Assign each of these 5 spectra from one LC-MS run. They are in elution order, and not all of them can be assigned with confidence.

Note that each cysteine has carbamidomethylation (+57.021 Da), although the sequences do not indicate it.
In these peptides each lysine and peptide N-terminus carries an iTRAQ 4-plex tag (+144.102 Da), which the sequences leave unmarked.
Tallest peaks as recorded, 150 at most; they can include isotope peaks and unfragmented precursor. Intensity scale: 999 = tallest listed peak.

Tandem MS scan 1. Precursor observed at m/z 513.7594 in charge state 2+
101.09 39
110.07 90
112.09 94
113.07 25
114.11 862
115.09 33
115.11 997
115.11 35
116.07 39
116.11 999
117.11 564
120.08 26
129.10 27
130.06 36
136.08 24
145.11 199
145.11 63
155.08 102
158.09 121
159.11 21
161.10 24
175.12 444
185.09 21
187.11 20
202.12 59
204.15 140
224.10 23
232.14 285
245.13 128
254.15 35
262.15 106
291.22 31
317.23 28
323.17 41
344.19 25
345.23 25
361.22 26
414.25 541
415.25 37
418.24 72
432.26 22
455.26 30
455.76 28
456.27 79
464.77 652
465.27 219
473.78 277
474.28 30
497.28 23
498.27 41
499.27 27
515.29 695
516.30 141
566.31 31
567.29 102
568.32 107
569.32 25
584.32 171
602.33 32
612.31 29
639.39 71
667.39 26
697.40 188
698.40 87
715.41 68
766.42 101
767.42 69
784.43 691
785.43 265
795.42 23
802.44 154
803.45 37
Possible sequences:
1. SLS[+79.9663]PGVSR (confidence 0.99)
PTMs: phosphorylation on S3 | Monoisotopic mass: 1025.5029 Da | Precursor error: +1.3 ppm | Cleavages seen: 6 of 7 | Protein's organism: Mus musculus | Neutral mass: 1025.504 Da | Order not fixed by the main ion series: S3-P4
Assignments: 112.09 (immonium R-17), 114.11 (reporter ion), 115.11 (reporter ion), 115.11 (reporter ion), 116.11 (reporter ion), 117.11 (reporter ion), 145.11 (intact tag), 155.08 (int PG), 158.09 (y1-17), 159.11 (int VS-28), 175.12 (y1), 187.11 (int VS), 204.15 (a1), 232.14 (b1), 245.13 (y2-17), 254.15 (int PGV), 262.15 (y2), 317.23 (a2), 344.19 (y3-17), 345.23 (b2), 361.22 (y3), 414.25 (b3-98), 415.25 (b3-98 iso1), 418.24 (y4), 464.77 (prec-98(2+)), 465.27 (prec-98(2+) iso1), 497.28 (y5-18), 498.27 (y5-17), 499.27 (y5-17 iso1), 568.32 (b5-98), 569.32 (b5-98 iso1), 584.32 (y6-98), 667.39 (b6-98), 697.40 (y7-98), 698.40 (y7-98 iso1)

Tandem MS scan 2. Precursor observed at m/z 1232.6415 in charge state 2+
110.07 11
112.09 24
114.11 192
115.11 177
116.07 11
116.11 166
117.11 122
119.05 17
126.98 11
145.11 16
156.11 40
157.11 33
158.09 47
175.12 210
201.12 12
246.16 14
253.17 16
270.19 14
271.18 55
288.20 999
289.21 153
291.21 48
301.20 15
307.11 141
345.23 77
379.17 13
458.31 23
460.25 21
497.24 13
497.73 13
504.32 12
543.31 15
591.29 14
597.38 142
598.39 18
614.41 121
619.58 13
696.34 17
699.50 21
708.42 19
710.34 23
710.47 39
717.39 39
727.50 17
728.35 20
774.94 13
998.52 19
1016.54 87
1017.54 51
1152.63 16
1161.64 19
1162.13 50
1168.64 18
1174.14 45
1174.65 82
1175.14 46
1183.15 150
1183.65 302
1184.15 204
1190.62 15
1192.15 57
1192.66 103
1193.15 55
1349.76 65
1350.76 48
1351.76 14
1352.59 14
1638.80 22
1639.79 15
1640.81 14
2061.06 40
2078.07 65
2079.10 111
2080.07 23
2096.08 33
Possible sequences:
1. TVIRLPS[+79.9663]GSGPASPTTGSAVDIR via the M+1 peak (confidence 0.90)
PTMs: phosphorylation on S7 | Monoisotopic mass: 2462.2652 Da | Cleavages seen: 10 of 22 | Neutral mass: 2463.268 Da (M+1 peak) | Order not fixed by the main ion series: P6-S13, P14-T16, G17-V20
Assignments: 112.09 (immonium R-17), 114.11 (reporter ion), 115.11 (reporter ion), 116.11 (reporter ion), 117.11 (reporter ion), 145.11 (intact tag), 157.11 (y1-18), 158.09 (y1-17), 175.12 (y1), 246.16 (b1), 270.19 (y2-18), 271.18 (y2-17), 288.20 (y2), 289.21 (y2 iso1), 345.23 (b2), 458.31 (b3), 597.38 (b4-17), 598.39 (b4-17 iso1), 614.41 (b4), 699.50 (a5), 710.47 (b5-17), 717.39 (y7), 727.50 (b5), 728.35 (y16-17(2+)), 998.52 (y10-18), 1016.54 (y10), 1017.54 (y10 iso1), 1183.15 (prec-98(2+)), 1183.65 (prec-98(2+) iso1), 1184.15 (prec-98(2+) iso2), 1349.76 (b13-98), 1350.76 (b13-98 iso1), 1351.76 (b13-98 iso2), 1638.80 (y18-98), 1639.79 (y18-98 iso1), 1640.81 (y18-98 iso2), 2061.06 (b20)

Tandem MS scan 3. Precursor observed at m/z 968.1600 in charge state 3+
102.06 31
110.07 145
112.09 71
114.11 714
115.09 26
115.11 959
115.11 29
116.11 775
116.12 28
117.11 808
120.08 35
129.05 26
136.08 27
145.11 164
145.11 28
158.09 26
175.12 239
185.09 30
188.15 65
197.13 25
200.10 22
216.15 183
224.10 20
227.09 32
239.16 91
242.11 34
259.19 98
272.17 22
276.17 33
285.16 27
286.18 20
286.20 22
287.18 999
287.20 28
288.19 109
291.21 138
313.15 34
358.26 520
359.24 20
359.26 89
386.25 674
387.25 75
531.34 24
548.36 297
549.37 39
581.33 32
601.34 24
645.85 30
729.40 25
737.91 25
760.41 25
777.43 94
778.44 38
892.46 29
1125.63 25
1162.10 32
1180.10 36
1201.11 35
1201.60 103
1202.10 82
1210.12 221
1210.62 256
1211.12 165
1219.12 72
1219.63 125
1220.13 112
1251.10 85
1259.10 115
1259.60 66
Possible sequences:
1. AAVPS[+79.9663]GASTGIYEALELRDNDKTR (confidence 0.45)
2. AAVPSGAS[+79.9663]TGIYEALELRDNDKTR (confidence 0.30)
3. AAVPSGAST[+79.9663]GIYEALELRDNDKTR (confidence 0.10)
Same sequence; the site is what is uncertain.
Neutral mass: 2901.458 Da
Assignments, taking the likeliest candidate: 102.06 (immonium E), 112.09 (immonium R-17), 114.11 (reporter ion), 115.11 (reporter ion), 115.11 (reporter ion), 116.11 (reporter ion), 116.12 (reporter ion), 117.11 (reporter ion), 136.08 (immonium Y), 145.11 (intact tag), 158.09 (y1-17), 175.12 (y1), 188.15 (a1), 197.13 (int VP), 216.15 (b1), 259.19 (a2), 276.17 (y2), 287.18 (b2), 288.19 (b2 iso1), 358.26 (a3), 359.26 (a3 iso1), 386.25 (b3), 387.25 (b3 iso1), 531.34 (y3-17), 548.36 (y3), 549.37 (y3 iso1), 581.33 (y8(2+)), 645.85 (y9(2+)), 729.40 (y11-17(2+)), 737.91 (y11(2+)), 760.41 (y5-17), 777.43 (y5), 778.44 (y5 iso1), 892.46 (y6), 1210.12 (y21-98(2+)), 1210.62 (y21-98(2+) iso1), 1211.12 (y21-98(2+) iso2), 1259.10 (y21(2+)), 1259.60 (y21(2+) iso1)

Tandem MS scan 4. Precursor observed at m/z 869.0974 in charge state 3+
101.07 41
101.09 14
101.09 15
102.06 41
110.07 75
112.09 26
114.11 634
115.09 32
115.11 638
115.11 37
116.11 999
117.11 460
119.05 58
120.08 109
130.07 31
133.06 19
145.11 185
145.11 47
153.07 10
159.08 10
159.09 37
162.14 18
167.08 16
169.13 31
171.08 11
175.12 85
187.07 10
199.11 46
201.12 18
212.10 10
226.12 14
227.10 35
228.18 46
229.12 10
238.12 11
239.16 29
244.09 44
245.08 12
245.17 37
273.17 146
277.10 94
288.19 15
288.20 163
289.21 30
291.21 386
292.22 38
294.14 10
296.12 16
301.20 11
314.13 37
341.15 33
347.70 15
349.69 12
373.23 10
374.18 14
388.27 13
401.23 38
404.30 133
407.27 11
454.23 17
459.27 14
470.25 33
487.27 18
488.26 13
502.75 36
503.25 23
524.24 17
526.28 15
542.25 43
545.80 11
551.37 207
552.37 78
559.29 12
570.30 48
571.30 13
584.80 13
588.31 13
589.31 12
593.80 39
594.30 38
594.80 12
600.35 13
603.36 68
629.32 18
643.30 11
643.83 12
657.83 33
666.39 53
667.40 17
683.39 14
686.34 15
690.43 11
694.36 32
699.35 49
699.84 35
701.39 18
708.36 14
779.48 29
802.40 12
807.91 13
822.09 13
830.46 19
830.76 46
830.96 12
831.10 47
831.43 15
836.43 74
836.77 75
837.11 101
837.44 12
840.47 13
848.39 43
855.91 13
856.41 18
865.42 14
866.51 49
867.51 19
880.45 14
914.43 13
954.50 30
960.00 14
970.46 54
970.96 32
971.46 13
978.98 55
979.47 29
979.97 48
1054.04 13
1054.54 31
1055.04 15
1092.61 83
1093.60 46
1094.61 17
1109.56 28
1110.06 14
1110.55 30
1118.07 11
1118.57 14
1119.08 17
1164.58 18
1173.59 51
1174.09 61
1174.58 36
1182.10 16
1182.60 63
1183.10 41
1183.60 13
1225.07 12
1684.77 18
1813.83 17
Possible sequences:
1. QQSTGSDRLS[+79.9663]QTPESLDFLK (confidence 0.95)
PTMs: phosphorylation on S10 | Monoisotopic mass: 2604.2676 Da | Precursor error: +1.1 ppm | Cleavages seen: 13 of 19 | Protein's organism: Mus musculus | Neutral mass: 2604.270 Da | Order not fixed by the main ion series: T4-D7, S10-T12, P13-E14
Assignments: 101.07 (immonium Q), 102.06 (immonium E), 112.09 (immonium R-17), 114.11 (reporter ion), 115.11 (reporter ion), 115.11 (reporter ion), 116.11 (reporter ion), 117.11 (reporter ion), 120.08 (immonium F), 145.11 (intact tag), 159.08 (int TG), 199.11 (int TP), 201.12 (int SL), 227.10 (int PE), 229.12 (int LD), 245.17 (a1), 273.17 (b1), 291.21 (y1), 292.22 (y1 iso1), 296.12 (int PES-18), 314.13 (int PES), 373.23 (a2), 401.23 (b2), 404.30 (y2), 470.25 (b3-18), 488.26 (b3), 502.75 (b8(2+)), 503.25 (b8(2+) iso1), 542.25 (int PESLD), 551.37 (y3), 552.37 (y3 iso1), 559.29 (b9(2+)), 593.80 (b10-98(2+)), 594.30 (b10-98(2+) iso1), 594.80 (b10-98(2+) iso2), 657.83 (b11-98(2+)), 666.39 (y4), 667.40 (y4 iso1), 708.36 (b12-98(2+)), 779.48 (y5), 830.46 (y13-98(2+)), 830.96 (y13-98(2+) iso1), 836.43 (prec-98(3+)), 836.77 (prec-98(3+) iso1), 837.11 (prec-98(3+) iso2), 837.44 (prec-98(3+) iso3), 848.39 (b7), 866.51 (y6), 867.51 (y6 iso1), 960.00 (y16-98(2+)), 978.98 (b17-98(2+)), 979.47 (b17-98(2+) iso1), 979.97 (b17-98(2+) iso2), 1054.04 (y18-98(2+)), 1054.54 (y18-98(2+) iso1), 1055.04 (y18-98(2+) iso2), 1092.61 (y8), 1093.60 (y8 iso1), 1094.61 (y8 iso2), 1118.07 (y19-98(2+)), 1118.57 (y19-98(2+) iso1), 1119.08 (y19-98(2+) iso2)

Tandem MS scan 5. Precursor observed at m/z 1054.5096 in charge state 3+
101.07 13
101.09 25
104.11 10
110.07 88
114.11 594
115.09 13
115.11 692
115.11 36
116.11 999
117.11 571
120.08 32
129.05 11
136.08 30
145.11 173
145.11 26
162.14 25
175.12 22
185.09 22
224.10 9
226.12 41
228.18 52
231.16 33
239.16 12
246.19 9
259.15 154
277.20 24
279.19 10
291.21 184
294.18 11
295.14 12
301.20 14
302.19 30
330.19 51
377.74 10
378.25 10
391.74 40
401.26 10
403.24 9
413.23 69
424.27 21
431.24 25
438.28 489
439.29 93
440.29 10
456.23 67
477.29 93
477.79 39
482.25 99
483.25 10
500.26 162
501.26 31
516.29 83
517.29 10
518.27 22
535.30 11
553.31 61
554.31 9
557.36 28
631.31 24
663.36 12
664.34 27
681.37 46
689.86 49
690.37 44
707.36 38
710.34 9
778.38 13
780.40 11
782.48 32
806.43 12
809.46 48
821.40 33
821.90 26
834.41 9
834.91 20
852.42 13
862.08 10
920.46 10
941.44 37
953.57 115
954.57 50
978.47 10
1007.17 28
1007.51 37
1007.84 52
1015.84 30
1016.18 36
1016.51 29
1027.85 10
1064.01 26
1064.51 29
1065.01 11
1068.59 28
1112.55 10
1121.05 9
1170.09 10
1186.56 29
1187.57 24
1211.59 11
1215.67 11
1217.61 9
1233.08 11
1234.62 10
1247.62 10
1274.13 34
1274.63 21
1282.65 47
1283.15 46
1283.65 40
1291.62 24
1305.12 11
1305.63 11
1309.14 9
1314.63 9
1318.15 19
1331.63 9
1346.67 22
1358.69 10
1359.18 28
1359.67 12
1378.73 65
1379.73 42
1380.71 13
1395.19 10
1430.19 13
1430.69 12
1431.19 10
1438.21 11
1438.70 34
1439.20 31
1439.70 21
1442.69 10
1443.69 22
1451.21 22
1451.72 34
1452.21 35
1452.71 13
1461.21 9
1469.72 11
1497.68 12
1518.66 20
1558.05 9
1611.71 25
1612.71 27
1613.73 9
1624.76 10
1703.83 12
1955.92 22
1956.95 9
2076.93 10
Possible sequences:
1. NATS[+79.9663]PQVQRPSFMDYFDKQDFK (confidence 0.98)
PTMs: phosphorylation on S4 | Monoisotopic mass: 3160.5055 Da | Precursor error: +0.5 ppm | Cleavages seen: 14 of 21 | Protein's organism: Mus musculus | Neutral mass: 3160.507 Da | Order not fixed by the main ion series: P5-Q6, V7-R9, P10-D14
Assignments: 101.07 (immonium Q), 114.11 (reporter ion), 115.11 (reporter ion), 115.11 (reporter ion), 116.11 (reporter ion), 117.11 (reporter ion), 120.08 (immonium F), 136.08 (immonium Y), 145.11 (intact tag), 185.09 (int PS), 226.12 (int PQ), 231.16 (a1), 259.15 (b1), 291.21 (y1), 302.19 (a2), 330.19 (b2), 401.26 (int KQ), 403.24 (a3), 413.23 (b3-18), 431.24 (b3), 438.28 (y2), 439.29 (y2 iso1), 440.29 (y2 iso2), 477.29 (y5(2+)), 477.79 (y5(2+) iso1), 500.26 (b4-98), 501.26 (b4-98 iso1), 516.29 (int DKQ), 517.29 (int DKQ iso1), 535.30 (y3-18), 553.31 (y3), 554.31 (y3 iso1), 631.31 (int DKQD), 663.36 (y4-18), 664.34 (y4-17), 681.37 (y4), 689.86 (y8(2+)), 690.37 (y8(2+) iso1), 953.57 (y5), 954.57 (y5 iso1), 978.47 (y13(2+)), 1068.59 (y6), 1170.09 (y16(2+)), 1215.67 (y7), 1274.13 (y18-17(2+)), 1274.63 (y18-17(2+) iso1), 1282.65 (y18(2+)), 1283.15 (y18(2+) iso1), 1283.65 (y18(2+) iso2), 1305.12 (b19(2+)), 1305.63 (b19(2+) iso1), 1378.73 (y8), 1379.73 (y8 iso1), 1443.69 (y21-17(2+)), 1955.92 (y13)

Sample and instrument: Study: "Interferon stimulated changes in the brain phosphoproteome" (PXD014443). The sample material stems from Mus musculus. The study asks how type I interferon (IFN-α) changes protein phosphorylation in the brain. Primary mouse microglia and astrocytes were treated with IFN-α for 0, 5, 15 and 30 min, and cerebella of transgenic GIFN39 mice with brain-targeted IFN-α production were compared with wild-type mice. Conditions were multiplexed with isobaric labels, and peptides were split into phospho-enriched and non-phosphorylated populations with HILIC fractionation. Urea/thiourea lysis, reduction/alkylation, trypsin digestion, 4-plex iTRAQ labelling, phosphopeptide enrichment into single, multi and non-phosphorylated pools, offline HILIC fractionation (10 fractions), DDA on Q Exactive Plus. Proteins were subjected to digestion with trypsin.